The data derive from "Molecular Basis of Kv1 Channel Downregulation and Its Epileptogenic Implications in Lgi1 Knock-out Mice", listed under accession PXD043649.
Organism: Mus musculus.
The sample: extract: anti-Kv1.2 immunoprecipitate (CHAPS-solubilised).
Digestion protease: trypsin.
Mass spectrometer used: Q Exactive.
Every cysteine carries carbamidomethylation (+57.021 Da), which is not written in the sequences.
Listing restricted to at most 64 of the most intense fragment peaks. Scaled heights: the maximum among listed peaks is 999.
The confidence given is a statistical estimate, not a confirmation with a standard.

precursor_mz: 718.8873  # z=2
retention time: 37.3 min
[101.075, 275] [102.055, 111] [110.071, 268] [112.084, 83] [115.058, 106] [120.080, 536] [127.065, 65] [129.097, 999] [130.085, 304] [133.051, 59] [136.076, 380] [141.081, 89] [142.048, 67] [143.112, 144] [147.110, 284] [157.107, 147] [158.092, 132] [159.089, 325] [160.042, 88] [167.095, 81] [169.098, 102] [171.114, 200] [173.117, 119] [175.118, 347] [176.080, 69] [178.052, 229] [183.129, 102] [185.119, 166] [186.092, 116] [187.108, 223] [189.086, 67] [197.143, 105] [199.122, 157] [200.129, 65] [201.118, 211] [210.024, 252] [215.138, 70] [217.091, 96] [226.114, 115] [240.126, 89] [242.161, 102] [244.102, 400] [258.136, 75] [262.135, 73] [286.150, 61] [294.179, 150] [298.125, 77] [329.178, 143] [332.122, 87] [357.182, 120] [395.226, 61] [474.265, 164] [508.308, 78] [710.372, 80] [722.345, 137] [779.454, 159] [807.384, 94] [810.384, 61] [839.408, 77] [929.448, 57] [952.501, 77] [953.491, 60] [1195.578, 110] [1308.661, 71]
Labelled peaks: 147.11 = y(1) +K; 294.18 = y(2) +F; 395.23 = y(3) +T; 508.31 = y(4) +L; 710.37 = y(6) +SD; 839.41 = y(7) +E; 952.50 = y(8) +L; 1195.58 = y(10) +NE; 1308.66 = y(11) +L; 929.45 = b(8); 130.09 = y(1)-NH3; 102.06 = E immonium; 120.08 = F immonium
Ranked matches:
1. KLNELESDLTFK (prob. 99%)
Modifications: none | Elemental formula: C64H105N15O22 | Error: +2.9 ppm | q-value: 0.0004 | Protein: Pyridoxal-dependent decarboxylase domain-containing protein 1 (Pdxdc1, Q99K01) | Species: Mus musculus | Measured neutral mass: 1435.760 Da | Order taken from the database: N3-E4, S7-D8